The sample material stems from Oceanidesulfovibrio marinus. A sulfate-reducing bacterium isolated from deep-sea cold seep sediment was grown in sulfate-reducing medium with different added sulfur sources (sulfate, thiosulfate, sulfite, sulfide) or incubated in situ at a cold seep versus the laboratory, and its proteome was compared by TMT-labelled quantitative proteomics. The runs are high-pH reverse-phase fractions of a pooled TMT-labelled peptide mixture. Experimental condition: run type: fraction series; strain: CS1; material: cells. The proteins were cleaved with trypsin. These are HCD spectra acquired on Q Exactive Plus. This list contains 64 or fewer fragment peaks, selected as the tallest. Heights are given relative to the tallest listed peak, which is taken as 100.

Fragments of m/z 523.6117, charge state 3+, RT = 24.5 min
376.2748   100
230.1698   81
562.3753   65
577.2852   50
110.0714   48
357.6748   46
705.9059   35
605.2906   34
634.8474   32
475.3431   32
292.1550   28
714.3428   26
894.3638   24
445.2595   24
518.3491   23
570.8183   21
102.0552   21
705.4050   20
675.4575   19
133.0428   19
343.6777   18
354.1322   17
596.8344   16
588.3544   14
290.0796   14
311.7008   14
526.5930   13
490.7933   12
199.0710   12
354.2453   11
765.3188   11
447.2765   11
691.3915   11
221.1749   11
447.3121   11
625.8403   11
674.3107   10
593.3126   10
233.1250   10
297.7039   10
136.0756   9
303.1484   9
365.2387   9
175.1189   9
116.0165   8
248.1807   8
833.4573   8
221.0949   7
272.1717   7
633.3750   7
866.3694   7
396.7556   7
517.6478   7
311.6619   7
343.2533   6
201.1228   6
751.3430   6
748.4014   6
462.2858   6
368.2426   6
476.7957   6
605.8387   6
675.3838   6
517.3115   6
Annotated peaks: 102.0552 immonium E; 133.0428 immonium C(cam); 230.1698 tag ion; 376.2748 y1; 445.2595 b3; 475.3431 y2; 562.3753 y3; 605.2906 b4; 675.4575 y4; 765.3188 b5; 866.3694 a6; 894.3638 b6
Possible sequences:
- [+229.1629]-SGAC[+57.0215]C[+57.0215]ELSVK[+229.1629] (prob. 0.99)
Mods: a TMT 6/10/11-plex tag on the N-terminus, carbamidomethylation on C4, carbamidomethylation on C5 and a TMT 6/10/11-plex tag on K10 | Theoretical neutral mass: 1567.8104 Da | Mass error: +1.8 ppm | Explained intensity: 37% | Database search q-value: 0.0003